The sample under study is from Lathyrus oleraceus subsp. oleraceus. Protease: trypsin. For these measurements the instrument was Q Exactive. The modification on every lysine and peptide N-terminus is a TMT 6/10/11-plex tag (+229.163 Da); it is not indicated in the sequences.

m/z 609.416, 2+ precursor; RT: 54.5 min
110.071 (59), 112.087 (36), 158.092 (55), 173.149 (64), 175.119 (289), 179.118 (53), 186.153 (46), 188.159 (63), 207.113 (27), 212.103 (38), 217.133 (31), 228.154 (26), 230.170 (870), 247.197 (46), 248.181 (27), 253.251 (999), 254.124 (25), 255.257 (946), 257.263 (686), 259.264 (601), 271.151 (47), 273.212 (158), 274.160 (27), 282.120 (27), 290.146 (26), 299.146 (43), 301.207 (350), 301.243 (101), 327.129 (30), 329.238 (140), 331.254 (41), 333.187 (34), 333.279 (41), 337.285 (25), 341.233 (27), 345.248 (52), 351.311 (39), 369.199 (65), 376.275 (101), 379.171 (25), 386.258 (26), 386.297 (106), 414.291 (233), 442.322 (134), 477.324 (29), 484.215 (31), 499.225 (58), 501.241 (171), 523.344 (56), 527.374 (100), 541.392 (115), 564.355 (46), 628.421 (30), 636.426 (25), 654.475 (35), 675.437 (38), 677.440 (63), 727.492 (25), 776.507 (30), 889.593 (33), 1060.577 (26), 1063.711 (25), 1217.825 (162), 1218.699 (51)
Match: VLVLSTK
Chance of being right: 0.90
Other possibilities: n/a
Modifications: only the fixed ones; Elemental formula: C51[13C]8H106N10[15N]2O14; Calculated monoisotopic mass: 1216.8161 Da; Explained intensity: 23%; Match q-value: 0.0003; Organism: Pisum sativum; Observed mass: 1216.817 Da; Order not fixed by the main ion series: none
Annotation: 230.170 is cleaved tag; 301.243 is a1; 329.238 is b1; 376.275 is y1; 442.322 is b2; 477.324 is y2; 541.392 is b3; 564.355 is y3; 654.475 is b4; 677.440 is y4; 776.507 is y5; 889.593 is y6; 1217.825 is prec